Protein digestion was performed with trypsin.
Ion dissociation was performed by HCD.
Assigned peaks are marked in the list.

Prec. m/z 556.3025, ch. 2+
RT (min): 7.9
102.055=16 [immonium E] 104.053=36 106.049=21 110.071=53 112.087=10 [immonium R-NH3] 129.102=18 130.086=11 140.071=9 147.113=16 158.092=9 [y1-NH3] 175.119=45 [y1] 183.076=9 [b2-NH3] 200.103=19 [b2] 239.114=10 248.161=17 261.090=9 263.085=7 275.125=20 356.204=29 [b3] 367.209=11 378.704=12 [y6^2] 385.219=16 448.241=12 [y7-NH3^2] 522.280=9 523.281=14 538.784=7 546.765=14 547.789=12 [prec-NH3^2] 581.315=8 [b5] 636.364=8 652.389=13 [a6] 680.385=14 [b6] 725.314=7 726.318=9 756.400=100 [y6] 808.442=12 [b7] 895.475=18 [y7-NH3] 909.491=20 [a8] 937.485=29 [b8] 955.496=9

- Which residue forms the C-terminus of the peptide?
  Arginine (R).

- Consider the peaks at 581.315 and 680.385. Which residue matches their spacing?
  Spacing 99.070 -> valine (V), residue mass 99.068.

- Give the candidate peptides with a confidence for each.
  AQRPQVQER 99%

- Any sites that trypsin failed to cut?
  Zero missed sites.

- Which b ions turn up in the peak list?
  b2, b3, b5, b6, b7 and b8.

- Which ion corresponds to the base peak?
  At m/z 756.400 the ion is y6, which denotes the last 6 residues (PQVQER), charge 1+.